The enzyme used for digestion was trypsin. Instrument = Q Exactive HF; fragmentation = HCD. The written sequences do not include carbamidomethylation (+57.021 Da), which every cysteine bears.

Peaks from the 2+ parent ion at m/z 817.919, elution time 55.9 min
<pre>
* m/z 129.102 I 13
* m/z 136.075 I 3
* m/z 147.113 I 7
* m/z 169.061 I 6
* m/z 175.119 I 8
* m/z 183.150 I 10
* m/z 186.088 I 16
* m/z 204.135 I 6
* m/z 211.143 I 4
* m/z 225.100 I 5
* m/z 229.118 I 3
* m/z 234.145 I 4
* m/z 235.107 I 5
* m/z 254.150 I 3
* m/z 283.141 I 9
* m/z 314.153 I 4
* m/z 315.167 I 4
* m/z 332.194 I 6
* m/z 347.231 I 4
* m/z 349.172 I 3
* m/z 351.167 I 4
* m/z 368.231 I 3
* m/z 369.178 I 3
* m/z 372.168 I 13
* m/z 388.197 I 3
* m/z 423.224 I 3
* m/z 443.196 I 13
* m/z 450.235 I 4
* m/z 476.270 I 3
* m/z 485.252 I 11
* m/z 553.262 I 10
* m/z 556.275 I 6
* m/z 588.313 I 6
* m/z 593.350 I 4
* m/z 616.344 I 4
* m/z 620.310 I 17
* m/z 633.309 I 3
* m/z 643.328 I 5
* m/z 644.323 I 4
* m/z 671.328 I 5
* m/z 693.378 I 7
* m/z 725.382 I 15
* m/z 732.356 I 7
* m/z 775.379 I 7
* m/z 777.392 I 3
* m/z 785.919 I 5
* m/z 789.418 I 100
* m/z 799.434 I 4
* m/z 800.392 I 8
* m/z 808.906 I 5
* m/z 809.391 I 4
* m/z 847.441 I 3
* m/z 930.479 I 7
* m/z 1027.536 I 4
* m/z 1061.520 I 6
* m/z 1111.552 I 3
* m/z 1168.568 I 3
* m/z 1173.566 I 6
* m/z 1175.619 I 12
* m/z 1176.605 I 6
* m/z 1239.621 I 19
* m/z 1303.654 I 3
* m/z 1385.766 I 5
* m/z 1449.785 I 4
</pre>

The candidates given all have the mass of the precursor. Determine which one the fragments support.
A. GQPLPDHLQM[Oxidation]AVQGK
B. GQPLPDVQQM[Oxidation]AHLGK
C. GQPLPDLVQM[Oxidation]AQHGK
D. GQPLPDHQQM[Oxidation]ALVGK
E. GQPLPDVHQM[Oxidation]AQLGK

Answer: A
b and y ion matches: 12 for A, 10 for B, 9 for C, 9 for D and 9 for E.

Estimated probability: 0.99
Peak annotations: 147.11 y1; 204.14 y2; 332.19 y3; 777.39 y7; 1027.54 y9; 1239.62 y11; 620.31 y11²⁺; 725.38 y13²⁺; 789.42 y14²⁺; 186.09 b2; 283.14 b3; 1303.65 b12; 129.10 y1-H2O; 315.17 y3-NH3; 1175.62 y11-CH4SO; 588.31 y11-CH4SO²⁺; 1385.77 y13-CH4SO; 693.38 y13-CH4SO²⁺; 169.06 b2-NH3; 485.25 b9-NH3²⁺; 643.33 b12-H2O²⁺; 785.92 p-CH4SO²⁺; 808.91 p-H2O²⁺; 183.15 int PL-CO; 211.14 int PL; 423.22 int PLPD